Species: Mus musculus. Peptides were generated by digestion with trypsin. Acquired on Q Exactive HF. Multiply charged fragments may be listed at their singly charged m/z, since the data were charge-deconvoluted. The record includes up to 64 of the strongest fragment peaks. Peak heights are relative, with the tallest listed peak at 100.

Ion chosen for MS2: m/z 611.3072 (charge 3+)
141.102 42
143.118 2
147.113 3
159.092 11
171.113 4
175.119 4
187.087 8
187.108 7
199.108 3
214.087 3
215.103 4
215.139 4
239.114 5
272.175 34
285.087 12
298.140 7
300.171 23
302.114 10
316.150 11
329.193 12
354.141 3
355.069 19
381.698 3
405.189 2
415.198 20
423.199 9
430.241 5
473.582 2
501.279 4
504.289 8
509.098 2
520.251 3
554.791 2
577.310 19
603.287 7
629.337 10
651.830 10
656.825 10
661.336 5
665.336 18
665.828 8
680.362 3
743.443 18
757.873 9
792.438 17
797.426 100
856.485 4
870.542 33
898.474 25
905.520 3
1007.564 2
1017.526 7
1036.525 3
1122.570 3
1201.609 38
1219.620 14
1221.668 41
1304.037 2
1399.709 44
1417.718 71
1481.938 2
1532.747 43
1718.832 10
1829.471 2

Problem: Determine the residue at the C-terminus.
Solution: R, arginine.

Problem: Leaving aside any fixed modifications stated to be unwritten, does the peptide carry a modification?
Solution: No, none.

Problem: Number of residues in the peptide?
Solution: The peptide is 18 residues long.

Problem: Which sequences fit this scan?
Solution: IWDPTPSHTPAGAATPGR
ID confidence: 99%

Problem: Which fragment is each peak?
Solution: 159.092 is immonium W | 171.113 is int. PT-28 | 175.119 is y1 | 199.108 is int. PT | 239.114 is int. HT | 272.175 is a2 | 300.171 is b2 | 302.114 is int. WD | 329.193 is y3 | 415.198 is b3 | 423.199 is int. TPSH | 430.241 is y4 | 501.279 is y5 | 520.251 is int. PTPSH | 629.337 is y7 | 651.830 is y14-18^2 | 757.873 is y16-18^2 | 797.426 is y9 | 898.474 is y10 | 1017.526 is y11-18 | 1122.570 is y12 | 1201.609 is y13-18 | 1219.620 is y13 | 1399.709 is y15-18 | 1417.718 is y15 | 1532.747 is y16 | 1718.832 is y17

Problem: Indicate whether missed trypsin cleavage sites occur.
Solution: Missed sites: 0.

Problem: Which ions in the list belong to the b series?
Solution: b2 and b3.

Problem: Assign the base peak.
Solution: The m/z 797.426 peak is y9, meaning the last 9 residues (PAGAATPGR), charge 1+.

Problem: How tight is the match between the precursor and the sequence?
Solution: With a calculated m/z of 611.3077, the error comes to -0.8 ppm.